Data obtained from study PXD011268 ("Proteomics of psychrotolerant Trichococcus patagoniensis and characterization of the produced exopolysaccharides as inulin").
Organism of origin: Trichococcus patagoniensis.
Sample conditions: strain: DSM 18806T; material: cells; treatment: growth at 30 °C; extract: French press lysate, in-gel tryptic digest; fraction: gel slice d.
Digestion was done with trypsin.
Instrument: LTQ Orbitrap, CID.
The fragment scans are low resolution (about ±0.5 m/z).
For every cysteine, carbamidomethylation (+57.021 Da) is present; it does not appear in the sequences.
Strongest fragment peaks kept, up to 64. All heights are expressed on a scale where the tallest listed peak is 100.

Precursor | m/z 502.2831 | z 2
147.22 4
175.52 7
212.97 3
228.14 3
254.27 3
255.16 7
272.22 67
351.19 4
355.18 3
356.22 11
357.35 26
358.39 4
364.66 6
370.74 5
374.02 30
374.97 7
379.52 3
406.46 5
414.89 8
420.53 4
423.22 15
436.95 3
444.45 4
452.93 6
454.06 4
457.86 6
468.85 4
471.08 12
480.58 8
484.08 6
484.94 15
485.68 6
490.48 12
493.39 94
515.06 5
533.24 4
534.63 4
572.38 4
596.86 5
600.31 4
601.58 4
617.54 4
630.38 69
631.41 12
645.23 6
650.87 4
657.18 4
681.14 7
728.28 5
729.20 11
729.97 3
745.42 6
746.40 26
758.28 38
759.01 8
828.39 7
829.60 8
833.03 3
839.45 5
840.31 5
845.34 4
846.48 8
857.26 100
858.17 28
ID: RTEDKGAVK - 95%
Elemental formula: C41H74N14O15
Calculated monoisotopic mass: 1002.5458 Da
Precursor error: +5.8 ppm
Matched intensity: 57%
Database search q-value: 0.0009
Measured neutral mass: 1002.552 Da
Order not shown by the fragments: R1-T2, E3-K5, G6-A7
Fragment ions:
147.22: y1
374.02: y4
746.40: y7
630.38: b5
758.28: b7
857.26: b8
228.14: y2-18
356.22: y4-18
600.31: y6-17
728.28: y7-18
729.20: y7-17
484.08: b4-18
839.45: b8-18
840.31: b8-17
493.39: prec-18^2
374.97: y4 M+1
631.41: b5 M+1
858.17: b8 M+1